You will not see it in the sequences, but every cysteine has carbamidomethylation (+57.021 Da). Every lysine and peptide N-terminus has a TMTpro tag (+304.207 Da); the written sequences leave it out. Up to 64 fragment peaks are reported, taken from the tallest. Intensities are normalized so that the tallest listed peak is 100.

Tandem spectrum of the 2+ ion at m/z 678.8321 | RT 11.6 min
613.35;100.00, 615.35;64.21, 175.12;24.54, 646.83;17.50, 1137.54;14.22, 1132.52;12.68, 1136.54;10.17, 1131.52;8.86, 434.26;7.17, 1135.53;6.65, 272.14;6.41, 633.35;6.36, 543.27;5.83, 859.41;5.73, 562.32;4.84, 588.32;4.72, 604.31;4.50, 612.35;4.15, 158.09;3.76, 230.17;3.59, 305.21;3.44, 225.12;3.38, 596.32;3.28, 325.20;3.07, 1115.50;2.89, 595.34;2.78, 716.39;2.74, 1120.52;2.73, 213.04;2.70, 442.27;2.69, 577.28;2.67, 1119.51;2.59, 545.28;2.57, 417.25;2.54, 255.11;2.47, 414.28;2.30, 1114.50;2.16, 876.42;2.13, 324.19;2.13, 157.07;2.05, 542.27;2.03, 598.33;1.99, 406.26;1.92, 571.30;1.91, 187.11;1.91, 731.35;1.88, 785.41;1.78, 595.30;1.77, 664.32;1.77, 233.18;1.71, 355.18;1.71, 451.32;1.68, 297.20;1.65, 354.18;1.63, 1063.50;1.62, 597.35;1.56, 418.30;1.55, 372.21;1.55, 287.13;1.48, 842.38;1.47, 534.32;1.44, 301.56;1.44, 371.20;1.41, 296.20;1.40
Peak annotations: 175.12 y1+, 646.83 precursor-CH4SO++, 434.26 b1+, 633.35 b3+, 859.41 y7-CH4SO+, 562.32 b2+, 158.09 y1-NH3+, 305.21 cleaved tag, 716.39 b4-CH4SO+, 577.28 y4+, 417.25 y3+, 876.42 b5-CH4SO+, 406.26 a1+, 731.35 y6-CH4SO+, 287.13 y2-NH3+, 534.32 a2+
First choice: EQAM(+15.99)CLER
Assignment confidence: 98%
Modifications: oxidation on M4; Formula: C48[13C]7H94N14[15N]2O19S2; Precursor mass error: -0.1 ppm; Explained intensity: 22%; Cleavages seen: 6 of 7; From protein: Pituitary adenylate cyclase-activating polypeptide type I receptor (Adcyap1r1, P32215); Protein positions: 29-36; Organism: Rattus norvegicus; Precursor neutral mass: 1355.650 Da; Order not shown by the fragments: L6-E7

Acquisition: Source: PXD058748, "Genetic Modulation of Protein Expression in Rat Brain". Source species: Rattus norvegicus. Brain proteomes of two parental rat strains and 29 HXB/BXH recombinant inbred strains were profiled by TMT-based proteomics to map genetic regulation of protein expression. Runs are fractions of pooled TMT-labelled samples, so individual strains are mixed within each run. Sample conditions: material: whole brain. Proteolytic enzyme: trypsin. Instrument = Orbitrap Fusion; fragmentation = HCD.